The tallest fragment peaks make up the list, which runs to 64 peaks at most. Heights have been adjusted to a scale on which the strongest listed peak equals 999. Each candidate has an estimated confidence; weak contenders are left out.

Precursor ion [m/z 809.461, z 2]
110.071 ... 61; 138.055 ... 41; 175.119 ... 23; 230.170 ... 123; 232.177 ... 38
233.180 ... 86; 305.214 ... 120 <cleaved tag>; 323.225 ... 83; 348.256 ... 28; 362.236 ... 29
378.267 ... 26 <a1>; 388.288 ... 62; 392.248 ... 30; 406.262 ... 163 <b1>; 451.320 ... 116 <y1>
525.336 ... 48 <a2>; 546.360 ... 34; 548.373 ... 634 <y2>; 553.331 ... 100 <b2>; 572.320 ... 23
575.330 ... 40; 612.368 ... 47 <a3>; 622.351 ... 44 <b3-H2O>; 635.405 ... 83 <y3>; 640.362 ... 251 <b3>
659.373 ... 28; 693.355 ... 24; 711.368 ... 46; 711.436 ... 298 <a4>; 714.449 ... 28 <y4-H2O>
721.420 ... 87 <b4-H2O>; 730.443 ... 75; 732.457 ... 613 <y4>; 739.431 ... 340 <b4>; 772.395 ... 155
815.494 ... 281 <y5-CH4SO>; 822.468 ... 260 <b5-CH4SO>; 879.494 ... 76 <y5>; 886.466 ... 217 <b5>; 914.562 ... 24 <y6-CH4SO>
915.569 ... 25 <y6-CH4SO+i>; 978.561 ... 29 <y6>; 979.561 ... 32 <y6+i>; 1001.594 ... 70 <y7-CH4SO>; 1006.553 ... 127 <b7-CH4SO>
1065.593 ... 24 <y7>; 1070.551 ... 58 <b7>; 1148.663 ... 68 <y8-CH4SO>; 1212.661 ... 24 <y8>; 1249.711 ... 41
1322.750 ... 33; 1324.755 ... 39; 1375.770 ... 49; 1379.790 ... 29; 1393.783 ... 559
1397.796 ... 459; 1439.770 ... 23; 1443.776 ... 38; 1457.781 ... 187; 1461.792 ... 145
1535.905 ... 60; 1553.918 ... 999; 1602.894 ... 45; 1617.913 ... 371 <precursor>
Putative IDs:
1. [TMTpro]-TFSVM[Oxidation]PSPK[TMTpro] (99%)
Calculated mass: 1616.9093 Da | Intensity explained: 56% | Residues whose order the peaks leave open: none

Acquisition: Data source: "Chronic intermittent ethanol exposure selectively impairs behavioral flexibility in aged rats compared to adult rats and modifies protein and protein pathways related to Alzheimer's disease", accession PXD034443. The sample analysed here came from Rattus norvegicus. Experimental condition: material: hippocampus; time: aged (70 weeks old at start); tmt mix: ethanol gavage and water gavage rats; fraction: 13. Digestion: trypsin. The instrument used was Q Exactive HF.